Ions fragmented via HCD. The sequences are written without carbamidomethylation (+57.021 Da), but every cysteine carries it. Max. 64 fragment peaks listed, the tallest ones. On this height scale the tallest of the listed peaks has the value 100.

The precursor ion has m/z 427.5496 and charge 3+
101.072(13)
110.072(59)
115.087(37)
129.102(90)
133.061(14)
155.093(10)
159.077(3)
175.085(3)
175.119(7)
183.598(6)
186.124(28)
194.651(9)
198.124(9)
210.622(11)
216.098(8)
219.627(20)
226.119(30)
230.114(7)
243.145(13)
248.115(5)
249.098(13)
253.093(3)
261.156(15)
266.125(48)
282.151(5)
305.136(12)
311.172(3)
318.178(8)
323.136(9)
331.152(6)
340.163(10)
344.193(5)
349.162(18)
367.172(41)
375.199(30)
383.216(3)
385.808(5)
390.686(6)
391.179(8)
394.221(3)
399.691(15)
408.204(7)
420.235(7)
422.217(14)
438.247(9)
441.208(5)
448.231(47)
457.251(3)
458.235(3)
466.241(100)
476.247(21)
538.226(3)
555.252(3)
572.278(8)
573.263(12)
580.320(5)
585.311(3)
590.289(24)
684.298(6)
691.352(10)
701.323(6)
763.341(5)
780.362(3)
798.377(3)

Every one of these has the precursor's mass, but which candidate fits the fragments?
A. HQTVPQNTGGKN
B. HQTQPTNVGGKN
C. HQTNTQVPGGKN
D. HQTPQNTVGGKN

Candidate A. b and y ions with a match: 12 for A, 7 for B, 6 for C and 6 for D.

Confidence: high
Marked peaks:
101.072 imm Q
110.072 imm H
133.061 y1
159.077 internal-TG
175.085 b3-H2O 2+
186.124 internal-GK
198.124 internal-PQ-CO
216.098 internal-NT
226.119 internal-PQ
230.114 y5-NH3 2+
243.145 y2-H2O
248.115 b2-H2O
249.098 b2-NH3
261.156 y2
266.125 b2
282.151 b5 2+
318.178 y3
340.163 internal-PQN
344.193 internal-TGGK
349.162 b3-H2O
367.172 b3
375.199 y4
399.691 y8-NH3 2+
408.204 y8 2+
438.247 a4
441.208 internal-PQNT
448.231 b4-H2O
458.235 y5-H2O
466.241 b4
476.247 y5
555.252 internal-PQNTGG
572.278 y6-H2O
573.263 y6-NH3
590.289 y6
691.352 b6
701.323 y7-NH3
798.377 y8-NH3